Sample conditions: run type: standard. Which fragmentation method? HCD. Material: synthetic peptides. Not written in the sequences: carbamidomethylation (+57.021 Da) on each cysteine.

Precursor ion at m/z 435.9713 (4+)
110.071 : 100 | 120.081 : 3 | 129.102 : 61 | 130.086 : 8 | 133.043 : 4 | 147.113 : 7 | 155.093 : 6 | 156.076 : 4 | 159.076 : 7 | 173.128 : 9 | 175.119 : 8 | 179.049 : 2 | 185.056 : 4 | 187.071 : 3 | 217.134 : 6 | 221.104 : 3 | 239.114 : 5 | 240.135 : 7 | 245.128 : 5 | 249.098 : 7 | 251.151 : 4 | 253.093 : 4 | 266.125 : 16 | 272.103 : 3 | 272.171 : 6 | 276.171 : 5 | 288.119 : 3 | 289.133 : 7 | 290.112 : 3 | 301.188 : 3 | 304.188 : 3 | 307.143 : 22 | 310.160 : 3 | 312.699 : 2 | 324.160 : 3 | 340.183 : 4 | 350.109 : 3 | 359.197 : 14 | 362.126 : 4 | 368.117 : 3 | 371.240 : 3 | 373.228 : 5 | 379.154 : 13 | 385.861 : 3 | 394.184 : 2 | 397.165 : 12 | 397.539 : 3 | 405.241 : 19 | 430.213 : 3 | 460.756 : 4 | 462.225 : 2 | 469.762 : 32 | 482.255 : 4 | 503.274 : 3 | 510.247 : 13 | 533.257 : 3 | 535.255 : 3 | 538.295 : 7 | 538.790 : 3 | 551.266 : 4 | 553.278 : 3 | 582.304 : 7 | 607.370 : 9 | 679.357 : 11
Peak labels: 110.071 -> H immonium; 129.102 -> y1-H2O; 307.143 -> y2; 266.125 -> b2; 379.154 -> b3-H2O; 510.247 -> b4; 397.165 -> b3; 679.357 -> y5; 130.086 -> y1-NH3; 147.113 -> y1; 582.304 -> y4; 289.133 -> y2-H2O; 159.076 -> internal TG; 249.098 -> b2-NH3; 217.134 -> internal PF-CO; 239.114 -> internal HT; 245.128 -> internal PF; 276.171 -> internal FK; 482.255 -> a4; 340.183 -> y5++; 251.151 -> internal IH; 133.043 -> C(cam) immonium; 324.160 -> b5++; 120.081 -> F immonium; 187.071 -> internal GE; 221.104 -> internal HT-H2O; 288.119 -> internal TGE; 394.184 -> b7-H2O++
Sequence: HQMIHTGEKPFKCK
Match probability: 0.99
Could also be: n/a
Modified residues: only the fixed ones
Chemical formula: C76H121N23O20S2
Theoretical neutral mass: 1739.8600 Da
Precursor error: -2.2 ppm
Matched intensity: 63%
Measured neutral mass: 1739.856 Da